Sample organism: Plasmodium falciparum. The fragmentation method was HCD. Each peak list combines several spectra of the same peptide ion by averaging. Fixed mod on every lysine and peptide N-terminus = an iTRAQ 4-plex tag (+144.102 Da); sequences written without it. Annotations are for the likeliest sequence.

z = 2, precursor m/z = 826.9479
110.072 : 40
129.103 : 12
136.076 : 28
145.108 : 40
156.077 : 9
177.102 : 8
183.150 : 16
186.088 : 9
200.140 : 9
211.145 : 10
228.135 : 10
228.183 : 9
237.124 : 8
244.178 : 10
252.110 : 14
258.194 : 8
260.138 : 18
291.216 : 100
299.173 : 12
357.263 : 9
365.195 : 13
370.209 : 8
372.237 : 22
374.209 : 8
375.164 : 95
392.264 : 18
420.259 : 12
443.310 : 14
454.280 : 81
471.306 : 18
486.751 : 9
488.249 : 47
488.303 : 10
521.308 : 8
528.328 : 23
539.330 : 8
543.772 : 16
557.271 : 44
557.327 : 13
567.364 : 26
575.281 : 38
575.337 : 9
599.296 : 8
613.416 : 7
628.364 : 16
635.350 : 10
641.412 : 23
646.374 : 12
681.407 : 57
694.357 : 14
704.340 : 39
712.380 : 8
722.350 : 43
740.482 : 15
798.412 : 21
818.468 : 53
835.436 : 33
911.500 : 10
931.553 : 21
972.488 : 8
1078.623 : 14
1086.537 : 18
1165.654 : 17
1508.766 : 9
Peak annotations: [(291.216, "y1 +K"), (454.280, "y2 +Y"), (567.364, "y3 +I"), (681.407, "y4 +N"), (818.468, "y5 +H"), (931.553, "y6 +L"), (1078.623, "y7 +F"), (1165.654, "y8 +S"), (260.138, "b1 +D"), (375.164, "b2 +D"), (488.249, "b3 +L"), (575.281, "b4 +S"), (722.350, "b5 +F"), (835.436, "b6 +L"), (972.488, "b7 +H"), (486.751, "b7^2+"), (1086.537, "b8 +N"), (543.772, "b8^2+"), (557.271, "b4-H2O"), (704.340, "b5-H2O"), (694.357, "a5"), (200.140, "NI-CO internal"), (228.135, "NI internal"), (252.110, "HN internal"), (365.195, "LHN internal"), (110.072, "imm H"), (136.076, "imm Y"), (145.108, "whole tag")]
Interpretation: DDLSFLHNIYK (prob. 0.99)
Mods: only the fixed ones; Molecular formula: C71[13C]6H117N17[15N]2O21; Theoretical neutral mass: 1651.8813 Da; Share of listed intensity explained: 69%; Bond coverage: 10 of 10; Residues the ladder does not order: none